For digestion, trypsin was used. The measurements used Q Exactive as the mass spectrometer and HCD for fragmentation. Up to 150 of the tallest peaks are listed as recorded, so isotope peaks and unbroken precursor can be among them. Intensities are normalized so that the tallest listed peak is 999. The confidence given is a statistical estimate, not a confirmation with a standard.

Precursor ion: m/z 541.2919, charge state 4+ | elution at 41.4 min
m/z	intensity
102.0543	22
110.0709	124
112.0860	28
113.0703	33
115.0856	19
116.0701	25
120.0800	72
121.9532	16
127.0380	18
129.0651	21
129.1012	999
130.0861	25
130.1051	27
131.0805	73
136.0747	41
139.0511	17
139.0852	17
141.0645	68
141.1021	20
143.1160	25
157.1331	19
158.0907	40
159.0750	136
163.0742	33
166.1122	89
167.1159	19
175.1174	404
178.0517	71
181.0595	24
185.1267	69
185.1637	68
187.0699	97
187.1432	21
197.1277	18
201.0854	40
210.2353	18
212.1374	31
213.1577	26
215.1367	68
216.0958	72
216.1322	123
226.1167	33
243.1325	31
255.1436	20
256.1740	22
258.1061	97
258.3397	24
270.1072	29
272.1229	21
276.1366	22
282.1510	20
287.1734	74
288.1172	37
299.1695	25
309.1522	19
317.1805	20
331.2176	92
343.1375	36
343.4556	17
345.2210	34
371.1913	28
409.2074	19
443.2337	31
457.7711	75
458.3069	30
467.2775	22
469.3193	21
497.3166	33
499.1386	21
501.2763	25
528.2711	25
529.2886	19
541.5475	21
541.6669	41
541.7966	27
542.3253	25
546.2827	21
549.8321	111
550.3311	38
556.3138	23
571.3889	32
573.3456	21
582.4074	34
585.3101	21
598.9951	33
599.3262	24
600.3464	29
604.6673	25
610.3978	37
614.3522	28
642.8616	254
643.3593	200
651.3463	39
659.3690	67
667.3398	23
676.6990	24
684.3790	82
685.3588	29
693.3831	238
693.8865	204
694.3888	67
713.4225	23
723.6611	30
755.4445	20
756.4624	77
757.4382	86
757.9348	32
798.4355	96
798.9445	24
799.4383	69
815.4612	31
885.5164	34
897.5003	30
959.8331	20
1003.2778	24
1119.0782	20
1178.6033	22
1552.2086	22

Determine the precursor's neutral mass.
Computed: 2161.138 Da. Method: (m/z − 1.00728) × 4.

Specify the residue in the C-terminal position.
Residue: arginine (R).

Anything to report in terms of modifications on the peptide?
Yes, it carries oxidation on M6.

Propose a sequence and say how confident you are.
1. ASKTNM[Oxidation]KTGEALVIELERR	99%

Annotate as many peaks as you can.
175.1174 -> y1, 331.2176 -> y2, 166.1122 -> y2^2, 573.3456 -> y4, 815.4612 -> y6, 457.7711 -> y7^2, 549.8321 -> y9^2, 614.3522 -> y10^2, 642.8616 -> y11^2, 693.3831 -> y12^2, 757.4382 -> y13^2, 159.0750 -> b2, 158.0907 -> y1-NH3, 443.2337 -> y3-NH3, 556.3138 -> y4-NH3, 684.3790 -> y5-H2O, 685.3588 -> y5-NH3, 798.4355 -> y6-NH3, 897.5003 -> y7-NH3, 141.0645 -> b2-H2O, 371.1913 -> b4-NH3, 131.0805 -> a2, 258.1061 -> int GEA, 270.1072 -> int TGE-H2O, 288.1172 -> int TGE, 299.1695 -> int SKT-H2O, 317.1805 -> int SKT, 528.2711 -> int ELER, 102.0543 -> immonium E, 112.0860 -> immonium R-NH3, 550.3311 -> y9^2 13C, 643.3593 -> y11^2 13C, 693.8865 -> y12^2 13C, 694.3888 -> y12^2 13C2, 757.9348 -> y13^2 13C, 799.4383 -> y6-NH3 13C